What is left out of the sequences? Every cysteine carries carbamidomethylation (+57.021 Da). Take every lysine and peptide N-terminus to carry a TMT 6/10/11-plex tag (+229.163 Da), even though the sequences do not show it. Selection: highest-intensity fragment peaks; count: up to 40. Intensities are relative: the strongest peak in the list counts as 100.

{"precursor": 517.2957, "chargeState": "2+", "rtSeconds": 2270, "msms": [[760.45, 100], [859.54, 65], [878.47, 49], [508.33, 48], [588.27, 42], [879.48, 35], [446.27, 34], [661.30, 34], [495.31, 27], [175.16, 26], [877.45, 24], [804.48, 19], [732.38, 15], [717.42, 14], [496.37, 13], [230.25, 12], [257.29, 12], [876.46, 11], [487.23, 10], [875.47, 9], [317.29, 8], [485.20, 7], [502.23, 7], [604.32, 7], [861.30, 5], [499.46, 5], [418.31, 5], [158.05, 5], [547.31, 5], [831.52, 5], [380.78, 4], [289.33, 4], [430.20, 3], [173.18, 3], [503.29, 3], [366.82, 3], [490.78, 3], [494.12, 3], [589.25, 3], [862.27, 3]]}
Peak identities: b6 at 760.45; b7 at 859.54; precursor-H2O²⁺ at 508.33; y6 at 588.27; b2 at 446.27; b5 at 661.30; y1 at 175.16; a6 at 732.38; y7 at 717.42; y2-NH3 at 257.29; y5 at 487.23; b1 at 317.29; b4 at 604.32; a2 at 418.31; y1-NH3 at 158.05; b3 at 547.31; a7 at 831.52; a1 at 289.33; y6 iso1 at 589.25
Top candidate: SETGGVVR
Confidence in the match: firm, 99%
Modified residues: only the fixed ones | Chemical formula: C40[13C]4H77N12[15N]O15 | Mass error: +0.2 ppm | Intensity explained: 64% | Bond coverage: 7 of 7 | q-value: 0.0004 | Source protein: Epithelial splicing regulatory protein 2 (PAPYR_3049, A0ABQ8UNQ8) | Protein positions: 271-278 | Order not shown by the fragments: none

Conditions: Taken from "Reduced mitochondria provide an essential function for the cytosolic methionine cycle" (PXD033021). Sampled organism(s): Paratrimastix pyriformis. Sample conditions: material: cells; tmt channels: differential centrifugation subcellular fractions (LOPIT). Proteins were cut into peptides with trypsin. Acquisition: CID on Orbitrap Fusion. Expect fragment mass errors of up to 0.5 m/z.